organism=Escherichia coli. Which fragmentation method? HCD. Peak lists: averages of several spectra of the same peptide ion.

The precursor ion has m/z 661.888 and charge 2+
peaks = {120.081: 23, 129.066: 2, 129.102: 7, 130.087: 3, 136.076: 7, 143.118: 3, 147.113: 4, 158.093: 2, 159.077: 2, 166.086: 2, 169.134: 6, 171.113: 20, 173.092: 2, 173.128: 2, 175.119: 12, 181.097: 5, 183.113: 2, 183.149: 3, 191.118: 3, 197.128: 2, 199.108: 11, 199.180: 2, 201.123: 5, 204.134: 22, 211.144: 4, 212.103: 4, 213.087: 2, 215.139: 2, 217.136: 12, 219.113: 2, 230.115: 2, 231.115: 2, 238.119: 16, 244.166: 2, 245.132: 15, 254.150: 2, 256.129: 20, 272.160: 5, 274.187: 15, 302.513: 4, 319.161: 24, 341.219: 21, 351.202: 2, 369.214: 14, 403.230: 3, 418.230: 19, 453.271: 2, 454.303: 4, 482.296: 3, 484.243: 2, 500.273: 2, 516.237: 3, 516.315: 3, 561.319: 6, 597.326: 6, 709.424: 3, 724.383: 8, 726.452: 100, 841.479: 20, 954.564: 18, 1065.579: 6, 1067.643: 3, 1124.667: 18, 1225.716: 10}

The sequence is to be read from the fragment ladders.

The neutral mass is 1321.761 Da for the 2+ precursor at m/z 661.888.

y series, read from the C-terminus, starting from water plus a proton (19.018):
y1 175.119: +156.101 = R
y2 274.187: +99.068 = V
y3 403.230: +129.043 = E
y4 516.315: +113.085 = L/I
y6 726.452: +210.137 = a gap, perhaps L/I + P
y7 841.479: +115.027 = D
y8 954.564: +113.085 = L/I
y9 1067.643: +113.079 = L/I
y10 1124.667: +57.024 = G
y11 1225.716: +101.049 = T
Step from the last y ion to MH+: 97.05 = P

b series from the N-terminal end, starting value H+ (1.007):
b2 199.108: +198.101 = a gap, perhaps P + T
b3 256.129: +57.021 = G
b4 369.214: +113.085 = L/I
b5 482.296: +113.082 = L/I
b6 597.326: +115.030 = D

These steps get as far as PTGLLD<210.137>LEVR, leaving the gaps open. Mass does not tell L from I, so L stands for either.

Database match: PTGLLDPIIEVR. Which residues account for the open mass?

210.137 Da is PI, whose residues add up to 210.137.
Peptide mass: 1321.761 Da (calculated).

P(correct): 99%
Explained peaks:
175.119: y1
274.187: y2
403.230: y3
516.315: y4
726.452: y6
841.479: y7
954.564: y8
1067.643: y9
1124.667: y10
1225.716: y11
199.108: b2
256.129: b3
369.214: b4
482.296: b5
597.326: b6
158.093: y1-NH3
709.424: y6-NH3
181.097: b2-H2O
238.119: b3-H2O
351.202: b4-H2O
171.113: a2
341.219: a4
454.303: a5
159.077: int. TG
183.149: int. PI-CO
211.144: int. PI
213.087: int. DP
254.150: int. TGL-H2O
272.160: int. TGL
453.271: int. PIIE